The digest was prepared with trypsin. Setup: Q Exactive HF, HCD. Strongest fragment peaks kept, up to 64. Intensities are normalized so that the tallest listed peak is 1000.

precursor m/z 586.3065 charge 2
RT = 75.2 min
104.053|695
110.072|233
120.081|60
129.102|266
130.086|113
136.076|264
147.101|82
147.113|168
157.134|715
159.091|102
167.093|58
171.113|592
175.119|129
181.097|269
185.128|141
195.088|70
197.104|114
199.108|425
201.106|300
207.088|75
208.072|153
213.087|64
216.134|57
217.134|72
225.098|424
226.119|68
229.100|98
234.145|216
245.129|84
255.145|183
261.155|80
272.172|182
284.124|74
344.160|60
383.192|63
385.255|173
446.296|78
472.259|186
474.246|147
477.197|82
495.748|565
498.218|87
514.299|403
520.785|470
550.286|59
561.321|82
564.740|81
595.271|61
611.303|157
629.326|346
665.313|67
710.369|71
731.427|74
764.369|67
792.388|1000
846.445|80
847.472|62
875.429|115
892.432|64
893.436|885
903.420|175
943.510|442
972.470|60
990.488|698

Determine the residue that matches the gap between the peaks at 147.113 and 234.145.
The peaks are 87.032 apart, matching serine (S) with residue mass 87.032.

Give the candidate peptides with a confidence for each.
MPPDAVDLVSK
Estimated confidence: confident

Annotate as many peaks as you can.
immonium M 104.053, y1-H2O 129.102, y1-NH3 130.086, y1 147.113, a2 201.106, y2-H2O 216.134, b2 229.100, y2 234.145, internal PDA 284.124, internal PDAV 383.192, y4 446.296, y9²⁺ 472.259, internal PDAVD 498.218, y10²⁺ 520.785, y5 561.321, internal PPDAVD 595.271, internal PDAVDL 611.303, y7 731.427, y9 943.510